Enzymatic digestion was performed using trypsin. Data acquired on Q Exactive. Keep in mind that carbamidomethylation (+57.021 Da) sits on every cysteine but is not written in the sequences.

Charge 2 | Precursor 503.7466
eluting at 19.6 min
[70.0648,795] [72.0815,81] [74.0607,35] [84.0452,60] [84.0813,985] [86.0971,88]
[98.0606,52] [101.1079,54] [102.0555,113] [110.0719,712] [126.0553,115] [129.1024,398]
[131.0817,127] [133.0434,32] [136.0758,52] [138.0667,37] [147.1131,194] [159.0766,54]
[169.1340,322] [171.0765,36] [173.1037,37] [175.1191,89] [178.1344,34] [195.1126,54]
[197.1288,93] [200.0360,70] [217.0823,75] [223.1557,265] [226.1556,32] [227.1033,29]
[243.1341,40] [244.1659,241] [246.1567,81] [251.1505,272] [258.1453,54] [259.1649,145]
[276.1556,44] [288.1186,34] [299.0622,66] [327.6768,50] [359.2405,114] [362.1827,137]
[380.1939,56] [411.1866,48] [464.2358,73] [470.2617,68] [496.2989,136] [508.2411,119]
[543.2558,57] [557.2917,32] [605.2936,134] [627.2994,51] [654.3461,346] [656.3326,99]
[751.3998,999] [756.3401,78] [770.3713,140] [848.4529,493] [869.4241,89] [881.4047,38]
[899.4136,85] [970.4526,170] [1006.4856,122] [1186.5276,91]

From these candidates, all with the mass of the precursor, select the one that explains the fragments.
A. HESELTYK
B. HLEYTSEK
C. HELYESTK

HLEYTSEK, candidate B.

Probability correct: 0.99
Peak identities: immonium T at 74.0607; immonium E-H2O at 84.0452; immonium K-NH3 at 84.0813; immonium L/I at 86.0971; immonium K at 101.1079; immonium E at 102.0555; immonium H at 110.0719; y1-H2O at 129.1024; immonium Y at 136.0758; y1 at 147.1131; a2 at 223.1557; b2 at 251.1505; y2-H2O at 258.1453; y2 at 276.1556; b3-H2O at 362.1827; b3 at 380.1939; y4 at 464.2358; b4 at 543.2558; y5 at 627.2994; y6 at 756.3401; y7 at 869.4241; p at 1006.4856
Likely co-fragmented peptide: KPVTDAENCHLAR/3 at m/z 504.25, with y1 at 175.1191; b2 at 226.1556; y2 at 246.1567; y3 at 359.2405; y4 at 496.2989; y5 at 656.3326; y6 at 770.3713; y7 at 899.4136; y8 at 970.4526; y10 at 1186.5276